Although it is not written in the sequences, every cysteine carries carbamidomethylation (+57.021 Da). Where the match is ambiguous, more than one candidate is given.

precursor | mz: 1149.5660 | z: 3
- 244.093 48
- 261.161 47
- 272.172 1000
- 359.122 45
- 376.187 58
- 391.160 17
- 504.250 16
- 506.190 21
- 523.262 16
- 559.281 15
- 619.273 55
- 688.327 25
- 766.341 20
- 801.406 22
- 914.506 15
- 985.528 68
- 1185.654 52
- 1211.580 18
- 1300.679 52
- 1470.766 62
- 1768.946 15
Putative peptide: LFDQDFPEEYKHEAQVGIDSLALLEATDPR, 0.99
Theoretical neutral mass: 3445.6678 Da
Error: +2.4 ppm
Share of listed intensity explained: 98%
Backbone bonds with an ion: 15 of 29
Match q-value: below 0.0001
Neutral mass: 3445.676 Da
Order taken from the database: L1-F2, P7-E13, A14-V16, G17-I18, S20-L21, A26-D28, P29-R30
What each peak is: 244.09 internal DQ, 261.16 b2, 272.17 y2, 359.12 internal DQD, 376.19 b3, 391.16 internal FDQ, 504.25 b4, 506.19 internal FDQD, 559.28 y5, 619.27 b5, 688.33 y6, 766.34 b6, 801.41 y7, 914.51 y8, 985.53 y9, 1185.65 y11, 1300.68 y12, 1470.77 y14, 1768.95 y17

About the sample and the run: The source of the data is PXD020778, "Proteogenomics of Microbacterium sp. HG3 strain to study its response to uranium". organism=Microbacterium sp. Sample conditions: strain: HG3. Cleavage enzyme: trypsin. The experiment used Q Exactive HF as its mass spectrometer.